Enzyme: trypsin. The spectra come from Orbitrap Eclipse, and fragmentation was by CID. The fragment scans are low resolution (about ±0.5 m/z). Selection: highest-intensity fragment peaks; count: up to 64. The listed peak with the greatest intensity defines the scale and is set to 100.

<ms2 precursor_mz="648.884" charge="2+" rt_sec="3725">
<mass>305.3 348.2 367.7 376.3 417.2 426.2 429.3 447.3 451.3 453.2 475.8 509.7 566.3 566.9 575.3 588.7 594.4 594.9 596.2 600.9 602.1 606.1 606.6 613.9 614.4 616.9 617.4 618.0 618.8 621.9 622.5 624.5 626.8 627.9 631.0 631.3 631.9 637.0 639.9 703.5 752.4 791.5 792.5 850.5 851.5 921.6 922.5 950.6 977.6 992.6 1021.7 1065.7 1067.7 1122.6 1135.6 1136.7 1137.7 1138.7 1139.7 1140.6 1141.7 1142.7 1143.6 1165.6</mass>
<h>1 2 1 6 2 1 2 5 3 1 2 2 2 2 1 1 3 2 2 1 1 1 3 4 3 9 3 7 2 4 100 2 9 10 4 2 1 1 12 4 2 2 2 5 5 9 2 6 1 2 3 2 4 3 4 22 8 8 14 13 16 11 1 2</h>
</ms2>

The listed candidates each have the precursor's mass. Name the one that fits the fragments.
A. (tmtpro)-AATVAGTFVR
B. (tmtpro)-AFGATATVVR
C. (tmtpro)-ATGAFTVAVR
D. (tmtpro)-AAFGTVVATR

D
Totals of matched b and y ions: 5 for A, 4 for B, 4 for C and 11 for D.

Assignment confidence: 99%
Labelled peaks: parent-H2O²⁺ 639.9; y9 921.6; b1 376.3; b7 950.6; b6 851.5; y8 850.5; b2 447.3; y7 703.5; b9 1122.6; b8 1021.7; b3 594.4; a3 566.3; b5 752.4; y9 M+1 922.5